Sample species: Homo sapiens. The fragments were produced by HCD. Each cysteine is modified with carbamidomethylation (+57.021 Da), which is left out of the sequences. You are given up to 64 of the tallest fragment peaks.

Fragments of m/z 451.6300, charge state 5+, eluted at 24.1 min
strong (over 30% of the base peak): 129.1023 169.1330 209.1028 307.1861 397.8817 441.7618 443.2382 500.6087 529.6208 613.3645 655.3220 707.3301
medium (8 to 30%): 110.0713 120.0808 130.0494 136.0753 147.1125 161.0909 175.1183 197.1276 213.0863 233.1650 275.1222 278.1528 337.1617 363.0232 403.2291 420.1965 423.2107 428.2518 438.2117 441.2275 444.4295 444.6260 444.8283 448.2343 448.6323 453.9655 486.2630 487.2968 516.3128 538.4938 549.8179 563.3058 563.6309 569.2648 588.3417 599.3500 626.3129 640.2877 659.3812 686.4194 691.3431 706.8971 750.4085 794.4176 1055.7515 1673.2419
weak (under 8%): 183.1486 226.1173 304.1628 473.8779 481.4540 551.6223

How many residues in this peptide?
20 residues in total.

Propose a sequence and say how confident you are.
- AHQTETSSSQVKDNKPLVER 90%

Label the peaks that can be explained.
110.0713: immonium H, 175.1183: y1+, 209.1028: b2+, 275.1222: b5-H2O++, 304.1628: y2+, 307.1861: y5++, 337.1617: b3+, 403.2291: y3+, 420.1965: b4-H2O+, 428.2518: y7++, 438.2117: b4+, 486.2630: int. KDNK, 500.6087: y13+++, 516.3128: y4+, 529.6208: y14+++, 549.8179: y9++, 563.3058: y15+++, 599.3500: y10++, 613.3645: y5+, 706.8971: y12++, 750.4085: y13++

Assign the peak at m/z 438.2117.
m/z 438.2117 corresponds to b4+, i.e. the first 4 residues (AHQT), charge 1+.

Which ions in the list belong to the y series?
y1, y2, y3, y4, y5, y7, y9, y10, y12, y13, y14 and y15.

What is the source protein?
Signal recognition particle subunit SRP68 (SRP68, Q9UHB9), residues 538 to 557.

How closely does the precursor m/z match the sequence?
-9.4 ppm, based on a calculated m/z of 451.6343.